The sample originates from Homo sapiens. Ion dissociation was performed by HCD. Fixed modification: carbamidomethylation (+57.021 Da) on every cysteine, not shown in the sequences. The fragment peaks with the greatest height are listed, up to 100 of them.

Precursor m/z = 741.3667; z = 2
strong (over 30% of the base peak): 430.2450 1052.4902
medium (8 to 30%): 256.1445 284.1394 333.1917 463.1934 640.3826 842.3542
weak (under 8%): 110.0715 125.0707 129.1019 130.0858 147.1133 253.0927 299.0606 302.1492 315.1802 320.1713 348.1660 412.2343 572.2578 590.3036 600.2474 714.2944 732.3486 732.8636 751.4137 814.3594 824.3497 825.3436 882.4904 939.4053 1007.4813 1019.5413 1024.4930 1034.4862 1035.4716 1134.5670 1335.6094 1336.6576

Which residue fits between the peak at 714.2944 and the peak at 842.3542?
The peaks are 128.0598 apart, matching glutamine (Q) with residue mass 128.0586.

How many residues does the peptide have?
Peptide length = 12 residues.

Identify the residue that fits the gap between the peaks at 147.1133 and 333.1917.
The difference is 186.0784, which corresponds to tryptophan (W), residue mass 186.0793.

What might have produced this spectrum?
{"[-17.0265]-QVHDHNQPIPWK": "very high, 99%"}

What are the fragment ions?
H immonium 110.0715
y1-18 129.1019
y1-17 130.0858
y1 147.1133
int(HD) 253.0927
int(PW-28) 256.1445
int(PW) 284.1394
y2-18 315.1802
a3 320.1713
y2 333.1917
b3 348.1660
y3-18 412.2343
y3 430.2450
b4 463.1934
a5 572.2578
b5 600.2474
y5 640.3826
b6 714.2944
y6-17 751.4137
a7 814.3594
b7-18 824.3497
b7 842.3542
y7 882.4904
b8 939.4053
y8 1019.5413
a9 1024.4930
b9-18 1034.4862
b9-17 1035.4716
b9 1052.4902
y9 1134.5670

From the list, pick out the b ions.
b3, b4, b5, b6, b7, b8 and b9.